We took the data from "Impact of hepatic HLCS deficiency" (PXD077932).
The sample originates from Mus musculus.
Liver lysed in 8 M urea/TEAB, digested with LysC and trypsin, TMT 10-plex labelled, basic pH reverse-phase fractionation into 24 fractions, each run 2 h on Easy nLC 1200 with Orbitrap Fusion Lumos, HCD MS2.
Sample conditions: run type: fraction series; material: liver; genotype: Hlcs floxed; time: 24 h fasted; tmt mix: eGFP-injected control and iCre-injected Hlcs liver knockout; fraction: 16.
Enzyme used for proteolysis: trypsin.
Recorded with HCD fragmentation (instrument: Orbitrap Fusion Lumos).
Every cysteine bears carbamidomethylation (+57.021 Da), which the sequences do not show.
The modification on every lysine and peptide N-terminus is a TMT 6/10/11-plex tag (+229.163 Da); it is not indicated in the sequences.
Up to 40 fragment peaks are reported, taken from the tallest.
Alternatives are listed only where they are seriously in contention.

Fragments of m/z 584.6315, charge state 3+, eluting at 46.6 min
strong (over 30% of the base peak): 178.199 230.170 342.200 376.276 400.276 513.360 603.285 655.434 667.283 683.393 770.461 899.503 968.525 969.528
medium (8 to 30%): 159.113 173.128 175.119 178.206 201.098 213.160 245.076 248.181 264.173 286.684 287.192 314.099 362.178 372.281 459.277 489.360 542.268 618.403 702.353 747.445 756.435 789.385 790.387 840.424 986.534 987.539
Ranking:
1) GILAADESVGTM[Dioxidation]GNR: 85%
Calculated mass: 1750.8723 Da
Precursor mass error: +0.2 ppm
Bond coverage: 9 of 14
From protein: Fructose-bisphosphate aldolase B (Aldob, Q91Y97)
Neutral mass: 1750.873 Da
Order taken from the database: G10-N14
Labelled peaks:
m/z 175.119: y1 +R
m/z 667.283: y6
m/z 287.192: b1 +G
m/z 400.276: b2 +I
m/z 513.360: b3 +L
m/z 655.434: b5 +AA
m/z 770.461: b6 +D
m/z 899.503: b7 +E
m/z 986.534: b8 +S
m/z 968.525: b8-H2O
m/z 372.281: a2
m/z 245.076: int DE
m/z 230.170: tag ion
m/z 987.539: b8+i